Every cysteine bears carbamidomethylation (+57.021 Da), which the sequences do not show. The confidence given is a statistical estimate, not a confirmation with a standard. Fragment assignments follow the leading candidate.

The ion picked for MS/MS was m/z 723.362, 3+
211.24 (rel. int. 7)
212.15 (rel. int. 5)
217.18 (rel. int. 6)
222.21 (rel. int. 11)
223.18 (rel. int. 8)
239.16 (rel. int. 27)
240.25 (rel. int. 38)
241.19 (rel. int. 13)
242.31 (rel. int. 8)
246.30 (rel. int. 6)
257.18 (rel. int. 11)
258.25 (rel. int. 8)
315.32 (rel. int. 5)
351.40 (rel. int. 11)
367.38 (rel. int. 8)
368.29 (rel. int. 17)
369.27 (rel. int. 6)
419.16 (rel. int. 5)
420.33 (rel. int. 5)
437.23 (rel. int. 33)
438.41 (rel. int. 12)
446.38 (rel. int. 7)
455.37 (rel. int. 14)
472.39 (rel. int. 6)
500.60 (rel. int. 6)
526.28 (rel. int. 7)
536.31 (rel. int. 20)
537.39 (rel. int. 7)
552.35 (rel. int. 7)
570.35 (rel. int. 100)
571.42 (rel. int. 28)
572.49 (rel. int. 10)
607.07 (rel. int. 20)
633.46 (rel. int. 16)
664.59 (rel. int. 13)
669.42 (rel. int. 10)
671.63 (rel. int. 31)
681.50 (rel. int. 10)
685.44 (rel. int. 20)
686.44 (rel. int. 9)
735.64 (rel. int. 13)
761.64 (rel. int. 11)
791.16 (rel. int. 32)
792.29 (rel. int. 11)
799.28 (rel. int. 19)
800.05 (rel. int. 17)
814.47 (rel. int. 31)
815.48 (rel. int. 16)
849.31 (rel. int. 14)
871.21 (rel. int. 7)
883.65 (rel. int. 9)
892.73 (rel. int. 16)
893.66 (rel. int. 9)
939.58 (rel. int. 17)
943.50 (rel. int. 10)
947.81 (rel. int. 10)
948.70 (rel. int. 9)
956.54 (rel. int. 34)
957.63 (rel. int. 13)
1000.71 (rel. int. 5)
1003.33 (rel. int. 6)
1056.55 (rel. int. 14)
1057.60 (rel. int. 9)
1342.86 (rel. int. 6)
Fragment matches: 239.16 [b2-H2O]; 240.25 [b2-NH3]; 257.18 [b2]; 367.38 [b3-H2O]; 368.29 [b3-NH3]; 552.35 [y4-H2O]; 570.35 [y4]; 607.07 [y9^2+]; 671.63 [y10^2+]; 681.50 [b6-H2O]; 685.44 [y5]; 686.44 [y5 isotope]; 735.64 [y11^2+]; 791.16 [b13-H2O^2+ or y12-NH3^2+]; 814.47 [y6]; 815.48 [y6 isotope]; 849.31 [y13^2+]; 883.65 [y14-H2O^2+]; 892.73 [y14^2+]; 943.50 [y7]; 956.54 [b8 or y15^2+]; 1056.55 [y8]; 1057.60 [y8 isotope]
Matches:
* QQQSVQKERLEEDFTFR - confident, 99%
PTMs: none; Formula: C93H146N28O32; Theoretical neutral mass: 2167.0658 Da; Matched intensity: 53%; Bond coverage: 11 of 16; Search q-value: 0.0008; Precursor neutral mass: 2167.064 Da; Stretches of unproven order: V5-Q6, F14-R17

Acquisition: The sample was prepared from Gallus gallus. The study uses SILAC-based quantitative proteomics to characterise the protein composition of the mitotic chromosome scaffold in chicken cells. Heavy-labelled (Arg10/Lys8) and light samples are mixed and measured together, so each run holds several conditions. SILAC labelling (Arg10, Lys8), chromosome scaffold isolation; LC-MS/MS on LTQ Orbitrap Velos with CID and ion trap MS2. enzyme=trypsin. MS/MS acquired on LTQ Orbitrap Velos. Fragment tolerance: 0.5 m/z.